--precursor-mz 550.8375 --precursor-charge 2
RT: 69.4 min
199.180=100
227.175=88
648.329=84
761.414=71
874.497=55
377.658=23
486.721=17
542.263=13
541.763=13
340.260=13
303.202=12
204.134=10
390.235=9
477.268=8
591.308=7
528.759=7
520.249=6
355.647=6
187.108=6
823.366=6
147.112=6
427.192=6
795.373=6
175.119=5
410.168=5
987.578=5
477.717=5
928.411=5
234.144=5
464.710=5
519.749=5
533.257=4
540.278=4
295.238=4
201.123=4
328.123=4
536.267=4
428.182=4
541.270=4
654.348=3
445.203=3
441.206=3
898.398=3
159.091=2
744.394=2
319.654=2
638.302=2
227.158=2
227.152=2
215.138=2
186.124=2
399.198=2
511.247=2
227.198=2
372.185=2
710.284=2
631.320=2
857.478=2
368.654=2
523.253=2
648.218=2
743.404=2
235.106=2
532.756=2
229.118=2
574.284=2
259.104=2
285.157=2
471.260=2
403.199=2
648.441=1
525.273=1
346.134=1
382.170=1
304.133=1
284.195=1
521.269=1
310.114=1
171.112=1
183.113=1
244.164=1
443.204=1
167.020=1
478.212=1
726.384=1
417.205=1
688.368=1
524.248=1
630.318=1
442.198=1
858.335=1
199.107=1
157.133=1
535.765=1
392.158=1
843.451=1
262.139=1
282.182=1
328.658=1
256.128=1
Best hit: LLIIGNSSVGK - 50%; ILIIGNSSVGK - 25%; LLLIGNSSVGK - 25%
Precursor neutral mass: 1099.660 Da
Matched peaks, assuming the first: 147.11 [y1], 171.11 [int IG], 186.12 [y2-18], 187.11 [y2-17], 199.18 [a2], 204.13 [y2], 227.18 [b2], 259.10 [int GNS], 284.20 [int IIG], 285.16 [int IGN], 303.20 [y3], 340.26 [b3], 346.13 [int GNSS], 372.19 [int IGNS], 390.24 [y4], 477.27 [y5], 574.28 [y6-17], 591.31 [y6], 630.32 [y7-18], 648.33 [y7], 743.40 [y8-18], 744.39 [y8-17], 761.41 [y8], 857.48 [y9-17], 874.50 [y9], 987.58 [y10]

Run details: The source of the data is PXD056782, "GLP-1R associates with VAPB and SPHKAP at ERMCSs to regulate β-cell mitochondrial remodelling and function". The sample under study is from Rattus norvegicus. Proteins were subjected to digestion with trypsin. Instrument used: Q Exactive. Fragmentation used: HCD.